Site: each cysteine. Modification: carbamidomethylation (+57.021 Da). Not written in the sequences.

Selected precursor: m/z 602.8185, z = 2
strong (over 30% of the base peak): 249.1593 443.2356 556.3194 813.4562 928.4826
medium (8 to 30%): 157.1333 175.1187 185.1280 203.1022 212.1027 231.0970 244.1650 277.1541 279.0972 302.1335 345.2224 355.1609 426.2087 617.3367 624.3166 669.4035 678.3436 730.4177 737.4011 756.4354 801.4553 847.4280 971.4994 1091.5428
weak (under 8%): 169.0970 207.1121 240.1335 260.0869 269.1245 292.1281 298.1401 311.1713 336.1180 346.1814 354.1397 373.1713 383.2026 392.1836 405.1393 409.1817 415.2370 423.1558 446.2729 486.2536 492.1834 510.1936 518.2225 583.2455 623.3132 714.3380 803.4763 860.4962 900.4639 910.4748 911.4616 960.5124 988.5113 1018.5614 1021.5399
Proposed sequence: LYDGSIIPGNR (confidence 0.99)
Modified residues: none
Chemical formula: C53H85N15O17
Monoisotopic mass: 1203.6248 Da
Precursor mass error: -1.9 ppm
Intensity explained: 59%
Backbone bonds with an ion: 9 of 10
Protein match: N-formylglutamate amidohydrolase family protein (SPO3601, Q5LMG2)
Protein's organism: Ruegeria pomeroyi
Order not fixed by the main ion series: G9-N10
Peak assignments:
| m/z | ion |
|---|---|
| 175.1187 | y1 |
| 249.1593 | a2 |
| 260.0869 | internal-DGS |
| 269.1245 | internal-PGN |
| 277.1541 | b2 |
| 279.0972 | internal-YD |
| 336.1180 | internal-YDG |
| 346.1814 | y3 |
| 373.1713 | internal-DGSI |
| 392.1836 | b3 |
| 426.2087 | y4-NH3 |
| 443.2356 | y4 |
| 518.2225 | b5-H2O |
| 556.3194 | y5 |
| 669.4035 | y6 |
| 756.4354 | y7 |
| 813.4562 | y8 |
| 910.4748 | y9-H2O |
| 911.4616 | y9-NH3 |
| 928.4826 | y9 |
| 1091.5428 | y10 |
Probably co-isolated: LAGYAISNQLR/2 at m/z 603.33, with b2 185.1280, y5 617.3367, y6 730.4177, y7 801.4553, y9 1021.5399

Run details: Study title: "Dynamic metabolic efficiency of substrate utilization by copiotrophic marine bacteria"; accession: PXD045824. The study covers Alteromonas macleodii and Ruegeria pomeroyi DSS-3. Recorded for this sample: strain: DSS-3; material: cells; medium: acetate. Digestion was done with trypsin. For these measurements the instrument was Orbitrap Fusion.